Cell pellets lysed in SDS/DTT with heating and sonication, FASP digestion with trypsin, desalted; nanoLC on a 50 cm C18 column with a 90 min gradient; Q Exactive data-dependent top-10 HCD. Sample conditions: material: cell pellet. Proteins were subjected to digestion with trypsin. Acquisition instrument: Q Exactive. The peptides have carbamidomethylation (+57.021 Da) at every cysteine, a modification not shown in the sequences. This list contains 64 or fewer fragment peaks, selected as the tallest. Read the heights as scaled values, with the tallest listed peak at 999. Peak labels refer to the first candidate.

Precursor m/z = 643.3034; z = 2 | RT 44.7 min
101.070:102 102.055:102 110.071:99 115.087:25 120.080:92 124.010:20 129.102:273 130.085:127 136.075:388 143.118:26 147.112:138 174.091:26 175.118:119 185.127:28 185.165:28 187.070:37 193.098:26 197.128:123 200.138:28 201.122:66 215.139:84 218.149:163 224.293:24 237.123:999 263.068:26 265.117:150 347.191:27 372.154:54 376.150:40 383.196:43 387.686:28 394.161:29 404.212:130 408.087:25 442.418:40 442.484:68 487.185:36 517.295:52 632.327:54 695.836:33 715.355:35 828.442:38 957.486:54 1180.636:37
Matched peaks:
147.112	y_1
218.149	y_2
347.191	y_3
404.212	y_4
517.295	y_5
632.327	y_6
265.117	b_2
394.161	b_3
129.102	y_1-H2O
130.085	y_1-NH3
200.138	y_2-H2O
201.122	y_2-NH3
715.355	y_7-CH4SO
828.442	y_8-CH4SO
957.486	y_9-CH4SO
376.150	b_3-H2O
237.123	a_2
187.070	GE internal
263.068	M[+15.9949]D internal
102.055	imm(E)
136.075	imm(Y)
Interpretation: TYEIM[+15.9949]DIGEAK 99%
Mods: oxidation on M5
Formula: C55H88N12O21S
Error: +1.1 ppm
Explained intensity: 71%
Bonds covered: 8 of 10
Source protein: Uncharacterized protein TP-0789 domain-containing protein (HMPREF9195_02082, A0AA87NL71)
Position in protein: 144-154